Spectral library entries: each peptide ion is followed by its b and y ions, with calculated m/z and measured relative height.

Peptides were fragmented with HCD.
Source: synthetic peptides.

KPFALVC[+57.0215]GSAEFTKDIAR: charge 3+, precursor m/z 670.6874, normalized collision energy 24
175.119 25 y(1)
226.155 22 b(2)
352.208 7 y(6)^2+
359.240 19 y(3)
425.743 20 y(7)^2+
444.261 10 b(4)
474.267 19 y(4)
490.264 16 y(8)^2+
525.783 8 y(9)^2+
557.345 10 b(5)
569.299 11 y(10)^2+
580.792 12 b(11)^2+
597.809 10 y(11)^2+
602.362 12 y(5)
654.326 16 b(12)^2+
677.825 35 y(12)^2+
703.410 23 y(6)
704.850 14 b(13)^2+
727.359 27 y(13)^2+
783.901 30 y(14)^2+
819.419 25 y(15)^2+
826.411 23 b(15)^2+
850.478 22 y(7)
892.954 61 y(16)^2+
941.480 100 y(17)^2+
960.497 9 b(9)
979.521 17 y(8)
1194.611 16 y(11)
1408.693 10 b(13)

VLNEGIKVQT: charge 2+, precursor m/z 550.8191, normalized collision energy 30
120.066 48 y(1)
213.160 84 b(2)
248.124 14 y(2)
327.203 30 b(3)
347.193 4 y(3)
444.743 6 y(8)^2+
456.245 12 b(4)
475.287 45 y(4)
491.290 3 b(9)^2+
501.285 4 y(9)^2+
513.267 8 b(5)
588.372 12 y(5)
626.351 6 b(6)
645.393 75 y(6)
754.446 8 b(7)
774.436 31 y(7)
853.514 14 b(8)
888.479 100 y(8)
981.573 6 b(9)
1001.563 12 y(9)

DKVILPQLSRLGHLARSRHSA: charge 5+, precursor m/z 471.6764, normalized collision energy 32
177.087 1 y(2)
244.129 5 b(2)
314.146 2 y(3)
343.198 9 b(3)
449.254 1 y(8)^2+
454.260 1 y(12)^3+
456.282 25 b(4)
483.271 8 y(13)^3+
520.966 30 y(14)^3+
546.294 2 y(10)^2+
563.652 33 y(15)^3+
569.366 8 b(5)
596.003 100 y(16)^3+
602.837 2 y(11)^2+
633.698 9 y(17)^3+
671.392 2 y(18)^3+

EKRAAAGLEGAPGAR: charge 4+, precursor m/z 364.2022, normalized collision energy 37
175.119 35 y(1)
200.619 53 y(4)^2+
243.145 7 b(4)^2+
246.156 6 y(2)
303.178 77 y(3)
342.693 3 b(7)^2+
399.235 6 b(8)^2+
400.230 100 y(4)
414.246 3 b(3)
471.267 2 y(5)
485.283 1 b(4)
556.320 6 b(5)
627.357 6 b(6)
684.379 34 b(7)
797.463 13 b(8)
983.527 2 b(10)

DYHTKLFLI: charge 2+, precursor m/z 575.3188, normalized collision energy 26
132.102 35 y(1)
245.186 47 y(2)
416.156 29 b(3)
436.274 96 y(7)^2+
453.229 29 b(7)^2+
509.771 100 b(8)^2+
517.805 29 y(8)^2+
645.299 15 b(5)
734.481 37 y(6)
758.383 22 b(6)
871.540 23 y(7)
905.452 49 b(7)
1018.536 30 b(8)

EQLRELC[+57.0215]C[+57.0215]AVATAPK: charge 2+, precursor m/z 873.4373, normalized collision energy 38
147.113 26 y(1)
244.166 100 y(2)
258.108 6 b(2)
315.203 16 y(3)
371.193 6 b(3)
416.250 8 y(4)
465.229 3 b(7)^2+
487.287 5 y(5)
527.294 6 b(4)
545.244 11 b(8)^2+
580.763 16 b(9)^2+
769.420 8 b(6)
929.451 10 b(7)
1089.482 7 b(8)
1160.519 35 b(9)
1259.587 13 b(10)
1330.624 8 b(11)
1431.672 12 b(12)
1502.709 15 b(13)

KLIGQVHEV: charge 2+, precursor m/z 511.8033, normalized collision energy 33
118.086 6 y(1)
242.186 21 b(2)
247.129 6 y(2)
355.270 16 b(3)
384.188 92 y(3)
388.742 37 b(7)^2+
453.264 27 b(8)^2+
483.256 14 y(4)
540.350 8 b(5)
611.315 8 y(5)
639.419 35 b(6)
668.336 67 y(6)
776.478 22 b(7)
781.420 100 y(7)
894.504 51 y(8)

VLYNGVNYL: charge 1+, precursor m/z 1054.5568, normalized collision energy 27
213.160 17 b(2)
295.165 7 y(2)
376.223 17 b(3)
409.208 26 y(3)
490.266 23 b(4)
508.277 5 y(4)
547.287 75 b(5)
565.298 12 y(5)
646.356 77 b(6)
679.341 35 y(6)
760.399 66 b(7)
842.404 49 y(7)
923.462 100 b(8)

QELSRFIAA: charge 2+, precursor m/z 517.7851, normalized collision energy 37
161.092 40 y(2)
258.108 12 b(2)
274.176 1 y(3)
307.666 2 b(5)^2+
371.193 3 b(3)
381.201 2 b(6)^2+
437.743 2 b(7)^2+
473.261 15 b(8)^2+
577.346 9 y(5)
614.326 7 b(5)
664.378 57 y(6)
761.394 13 b(6)
777.462 100 y(7)
874.478 5 b(7)
906.504 24 y(8)
945.515 2 b(8)

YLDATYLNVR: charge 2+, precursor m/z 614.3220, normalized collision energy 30
175.119 7 y(1)
274.187 2 y(2)
277.155 22 b(2)
388.230 7 y(3)
392.182 21 b(3)
463.219 2 b(4)
501.314 12 y(4)
564.266 2 b(5)
664.378 26 y(5)
765.425 32 y(6)
836.462 29 y(7)
951.489 100 y(8)
1064.573 9 y(9)

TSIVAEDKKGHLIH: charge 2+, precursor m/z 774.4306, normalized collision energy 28
156.077 100 y(1)
189.087 10 b(2)
269.161 28 y(2)
302.171 33 b(3)
382.245 8 y(3)
401.239 17 b(4)
472.277 6 b(5)
519.304 5 y(4)
538.796 2 y(9)^2+
574.315 17 y(10)^2+
576.325 15 y(5)
601.319 3 b(6)
623.849 32 y(11)^2+
640.354 10 b(12)^2+
680.391 24 y(12)^2+
696.896 69 b(13)^2+
704.420 13 y(6)
716.346 5 b(7)
723.907 7 y(13)^2+
832.515 18 y(7)
844.441 2 b(8)
947.542 16 y(8)
972.536 9 b(9)
1076.585 20 y(9)
1147.622 37 y(10)
1166.616 7 b(11)
1246.690 14 y(11)
1279.700 21 b(12)
1392.785 48 b(13)

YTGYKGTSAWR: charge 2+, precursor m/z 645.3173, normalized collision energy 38
175.119 19 y(1)
265.118 11 b(2)
322.140 8 b(3)
361.198 4 y(2)
403.219 14 y(7)^2+
432.235 5 y(3)
484.751 2 y(8)^2+
485.203 1 b(4)
513.262 5 y(9)^2+
519.267 9 y(4)
563.786 10 y(10)^2+
620.315 13 y(5)
677.337 100 y(6)
771.367 1 b(7)
805.432 42 y(7)
968.495 9 y(8)
1025.516 30 y(9)
1126.564 5 y(10)

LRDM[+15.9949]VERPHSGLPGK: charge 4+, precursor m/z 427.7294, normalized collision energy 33
147.113 25 y(1)
151.097 10 y(3)^2+
193.113 4 b(3)^2+
204.134 31 y(2)
207.639 1 y(4)^2+
266.631 4 b(4)^2+
270.192 2 b(2)
279.666 2 y(6)^2+
301.187 100 y(3)
348.195 5 y(7)^2+
384.198 11 b(9)^3+
385.219 23 b(3)
396.722 5 y(8)^2+
413.208 9 b(10)^3+
414.271 6 y(4)
432.216 17 b(11)^3+
458.737 6 b(7)^2+
469.910 2 b(12)^3+
471.293 10 y(5)
474.772 4 y(9)^2+
507.263 11 b(8)^2+
521.268 4 b(14)^3+
532.255 14 b(4)
539.294 11 y(10)^2+
558.325 11 y(6)
575.793 27 b(9)^2+
588.828 2 y(11)^2+
619.309 3 b(10)^2+
631.323 3 b(5)
647.820 47 b(11)^2+
704.362 34 b(12)^2+
760.366 2 b(6)